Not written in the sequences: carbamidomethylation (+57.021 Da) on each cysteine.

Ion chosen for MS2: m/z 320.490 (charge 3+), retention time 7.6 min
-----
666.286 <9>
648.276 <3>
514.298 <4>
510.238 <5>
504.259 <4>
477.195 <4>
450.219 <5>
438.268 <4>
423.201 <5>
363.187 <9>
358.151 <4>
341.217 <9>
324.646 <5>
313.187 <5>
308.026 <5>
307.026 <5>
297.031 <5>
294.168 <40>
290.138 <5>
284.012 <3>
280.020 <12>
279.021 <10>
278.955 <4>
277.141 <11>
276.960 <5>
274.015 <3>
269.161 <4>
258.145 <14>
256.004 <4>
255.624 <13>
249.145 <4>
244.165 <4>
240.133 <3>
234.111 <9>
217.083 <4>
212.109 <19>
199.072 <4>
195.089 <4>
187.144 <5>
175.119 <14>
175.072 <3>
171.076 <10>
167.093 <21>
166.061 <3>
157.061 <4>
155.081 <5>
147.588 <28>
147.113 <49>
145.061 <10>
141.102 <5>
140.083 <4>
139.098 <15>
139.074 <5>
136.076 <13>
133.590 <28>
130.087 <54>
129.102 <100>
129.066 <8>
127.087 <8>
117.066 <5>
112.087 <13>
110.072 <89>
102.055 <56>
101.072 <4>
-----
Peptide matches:
#1 RHESSSEK | moderate
Neutral mass: 958.448 Da
Matched peaks:
129.102: y1-H2O
110.072: immonium H
102.055: immonium E
130.087: y1-NH3
147.113: y1
294.168: b2
147.588: b2++
212.109: b3++
258.145: y2-H2O
255.624: b4++
112.087: immonium R-NH3
277.141: b2-NH3
363.187: y3
450.219: y4
324.646: y6-H2O++
139.074: b2-NH3++
290.138: b5-H2O++
510.238: b4
199.072: ES-H2O internal
157.061: SS-H2O internal
217.083: ES internal
175.072: SS internal

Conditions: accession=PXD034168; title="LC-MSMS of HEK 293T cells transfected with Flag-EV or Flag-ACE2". The sample was taken from Homo sapiens. Sample conditions: strain: HEK293T; material: cell lysate; genotype: Flag-ACE2 overexpression; treatment: bait: Flag-ACE2; extract: anti-FLAG M2 immunoprecipitation, whole gel lane. The peptides come from proteins digested with trypsin. Spectra were recorded on Q Exactive HF using HCD fragmentation.